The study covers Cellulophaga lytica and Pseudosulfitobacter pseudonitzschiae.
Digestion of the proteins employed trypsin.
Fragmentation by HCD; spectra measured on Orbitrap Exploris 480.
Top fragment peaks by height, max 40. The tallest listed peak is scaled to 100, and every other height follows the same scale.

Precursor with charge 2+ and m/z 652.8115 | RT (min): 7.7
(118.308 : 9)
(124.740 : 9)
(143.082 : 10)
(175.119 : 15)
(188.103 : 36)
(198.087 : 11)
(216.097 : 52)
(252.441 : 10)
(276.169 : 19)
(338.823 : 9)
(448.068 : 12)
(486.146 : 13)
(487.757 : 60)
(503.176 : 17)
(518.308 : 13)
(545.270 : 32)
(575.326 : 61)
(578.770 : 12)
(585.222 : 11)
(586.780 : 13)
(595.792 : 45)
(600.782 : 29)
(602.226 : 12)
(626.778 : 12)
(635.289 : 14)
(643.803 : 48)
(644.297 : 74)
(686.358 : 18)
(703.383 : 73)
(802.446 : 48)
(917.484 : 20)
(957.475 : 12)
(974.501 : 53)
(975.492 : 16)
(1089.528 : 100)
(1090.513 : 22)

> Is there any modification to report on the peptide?
Nope.

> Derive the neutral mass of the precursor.
The calculation (m/z − 1.00728) × 2 returns 1303.608 Da.

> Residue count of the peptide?
Number of residues: 12.

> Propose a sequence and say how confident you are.
NTDGDVQGNKTR, good

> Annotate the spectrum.
175.119 [y_1] | 276.169 [y_2] | 518.308 [y_4] | 575.326 [y_5] | 703.383 [y_6] | 802.446 [y_7] | 917.484 [y_8] | 974.501 [y_9] | 487.757 [y_9^2+] | 1089.528 [y_10] | 545.270 [y_10^2+] | 595.792 [y_11^2+] | 216.097 [b_2] | 503.176 [b_5] | 686.358 [y_6-NH3] | 957.475 [y_9-NH3] | 586.780 [y_11-H2O^2+] | 198.087 [b_2-H2O] | 486.146 [b_5-NH3] | 585.222 [b_6-NH3] | 188.103 [a_2] | 643.803 [precursor-H2O^2+] | 644.297 [precursor-NH3^2+]

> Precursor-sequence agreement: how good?
The theoretical m/z is 652.8131, which gives an error of -2.5 ppm.

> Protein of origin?
Protein RecA (recA, F0RHY0, Cellulophaga lytica), residues 254 to 265.